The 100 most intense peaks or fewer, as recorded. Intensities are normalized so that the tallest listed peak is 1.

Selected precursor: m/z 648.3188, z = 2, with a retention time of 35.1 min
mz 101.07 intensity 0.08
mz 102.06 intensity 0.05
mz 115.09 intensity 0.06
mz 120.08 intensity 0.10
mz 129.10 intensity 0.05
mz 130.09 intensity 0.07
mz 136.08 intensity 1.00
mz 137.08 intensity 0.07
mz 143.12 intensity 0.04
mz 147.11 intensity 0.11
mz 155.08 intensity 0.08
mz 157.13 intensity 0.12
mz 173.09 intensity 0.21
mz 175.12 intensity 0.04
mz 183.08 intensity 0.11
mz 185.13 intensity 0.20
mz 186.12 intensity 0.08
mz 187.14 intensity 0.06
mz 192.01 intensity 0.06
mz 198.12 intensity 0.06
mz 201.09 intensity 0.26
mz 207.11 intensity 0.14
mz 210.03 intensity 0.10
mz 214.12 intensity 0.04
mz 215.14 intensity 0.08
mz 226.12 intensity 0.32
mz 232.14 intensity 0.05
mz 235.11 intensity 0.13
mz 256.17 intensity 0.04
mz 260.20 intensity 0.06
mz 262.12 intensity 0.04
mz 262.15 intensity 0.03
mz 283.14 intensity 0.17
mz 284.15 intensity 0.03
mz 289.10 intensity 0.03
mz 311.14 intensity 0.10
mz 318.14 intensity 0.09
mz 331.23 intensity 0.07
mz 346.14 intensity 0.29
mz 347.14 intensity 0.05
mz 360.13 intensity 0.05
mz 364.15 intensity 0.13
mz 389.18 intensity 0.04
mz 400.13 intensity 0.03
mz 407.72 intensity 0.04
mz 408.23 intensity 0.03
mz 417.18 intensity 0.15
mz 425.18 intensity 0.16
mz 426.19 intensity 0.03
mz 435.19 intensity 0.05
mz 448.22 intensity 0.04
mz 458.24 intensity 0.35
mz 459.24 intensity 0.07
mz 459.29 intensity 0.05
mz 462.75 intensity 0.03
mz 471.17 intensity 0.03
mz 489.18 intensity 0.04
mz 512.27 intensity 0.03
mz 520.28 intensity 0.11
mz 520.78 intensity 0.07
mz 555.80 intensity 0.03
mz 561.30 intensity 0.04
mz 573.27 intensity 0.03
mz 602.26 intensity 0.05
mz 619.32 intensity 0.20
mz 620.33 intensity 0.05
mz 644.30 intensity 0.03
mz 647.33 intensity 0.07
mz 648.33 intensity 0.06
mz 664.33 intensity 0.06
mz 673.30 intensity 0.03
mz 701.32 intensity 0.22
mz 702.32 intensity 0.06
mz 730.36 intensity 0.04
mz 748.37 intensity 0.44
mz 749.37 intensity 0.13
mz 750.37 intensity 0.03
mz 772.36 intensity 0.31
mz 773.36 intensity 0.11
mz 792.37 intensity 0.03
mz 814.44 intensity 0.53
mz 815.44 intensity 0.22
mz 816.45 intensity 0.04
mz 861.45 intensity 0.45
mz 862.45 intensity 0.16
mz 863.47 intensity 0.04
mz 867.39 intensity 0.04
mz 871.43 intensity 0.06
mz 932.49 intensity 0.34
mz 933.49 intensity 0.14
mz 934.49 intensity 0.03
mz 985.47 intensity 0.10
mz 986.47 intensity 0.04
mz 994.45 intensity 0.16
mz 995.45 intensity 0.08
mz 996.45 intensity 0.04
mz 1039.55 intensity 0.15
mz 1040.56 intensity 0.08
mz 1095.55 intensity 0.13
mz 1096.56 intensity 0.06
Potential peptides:
#1 EAYALEC[Carbamidomethyl]QALK	firm, 99%
Mods: carbamidomethylation on C7
Chemical formula: C56H90N14O19S
Mass error: +0.2 ppm
Neutral mass: 1294.623 Da
Residues whose order the peaks leave open: E1-A2
Fragment ions: y1 147.11; y2 260.20; y3 331.23; y4 459.29; y5 619.32; y6 748.37; y7 861.45; y8 932.49; y9 1095.55; b2 201.09; b3 364.15; b4 435.19; y1-H2O 129.10; y1-NH3 130.09; y6-H2O 730.36; y8-NH3²⁺ 458.24; b2-H2O 183.08; b3-H2O 346.14; b4-H2O 417.18; a1 102.06; a2 173.09; internal-AL-CO 157.13; internal-AL 185.13; internal-AY-CO 207.11; internal-AY 235.11; internal-C[Carbamidomethyl]Q 289.10; internal-C[Carbamidomethyl]QA 360.13; internal-EC[Carbamidomethyl]QA 489.18; imm. Q 101.07; imm. Y 136.08; imm. Y 13C 137.08; b3-H2O 13C 347.14; y5 13C 620.33; y6 13C 749.37; y6 13C2 750.37; y7 13C 862.45; y8 13C 933.49; y8 13C2 934.49; y9 13C 1096.56
Probably co-isolated: YFNVAGADPEGR, charge 2, m/z 648.30; its peaks: y1 175.12; y2 232.14; b2 311.14; b3 425.18; y5 573.27; y6 644.30; y7 701.32; y8 772.36; y9 871.43; y10 985.47

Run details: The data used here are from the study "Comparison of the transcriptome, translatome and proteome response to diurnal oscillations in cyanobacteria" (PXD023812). Sample species: Synechocystis sp. PCC 6803 substr. GT-I. Conditions of this sample: strain: PCC 6803 substrain GT-I; material: cells; medium: BG-11; setting: turbidostat photobioreactor, artificial day-night light regime, 7% CO2. enzyme=trypsin. How were the spectra acquired? On Q Exactive HF, using HCD.